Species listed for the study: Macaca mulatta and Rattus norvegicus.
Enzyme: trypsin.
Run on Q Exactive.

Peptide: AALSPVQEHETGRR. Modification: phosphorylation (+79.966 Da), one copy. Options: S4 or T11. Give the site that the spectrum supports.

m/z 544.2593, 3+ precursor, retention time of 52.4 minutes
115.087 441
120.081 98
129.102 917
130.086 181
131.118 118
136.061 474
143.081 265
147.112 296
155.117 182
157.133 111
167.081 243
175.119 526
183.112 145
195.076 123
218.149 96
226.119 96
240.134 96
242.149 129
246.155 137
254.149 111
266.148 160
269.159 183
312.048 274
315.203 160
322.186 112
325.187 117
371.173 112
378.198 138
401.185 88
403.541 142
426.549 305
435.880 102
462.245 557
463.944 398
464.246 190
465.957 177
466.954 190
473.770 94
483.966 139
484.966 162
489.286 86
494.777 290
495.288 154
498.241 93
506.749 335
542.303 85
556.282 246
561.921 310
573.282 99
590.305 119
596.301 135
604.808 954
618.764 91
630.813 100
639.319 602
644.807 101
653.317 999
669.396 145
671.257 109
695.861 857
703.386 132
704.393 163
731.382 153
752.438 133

What is seen for y8++ at 506.749, y9++ at 556.282 and y10++ at 604.808 fits S4 and does not fit T11. The modification is placed on S4, which gives AALS(+79.97)PVQEHETGRR.

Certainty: confident
Fragment ions: a2 = 115.09 | b2 = 143.08 | y1 = 175.12 | b4-H3PO4 = 325.19 | y6++ = 378.20 | y4 = 489.29 | y8++ = 506.75 | y9++ = 556.28 | b11-H3PO4++ = 573.28 | y10-NH3++ = 596.30 | y10++ = 604.81 | y11-H3PO4++ = 639.32 | y12-H3PO4++ = 695.86 | y13-H3PO4++ = 731.38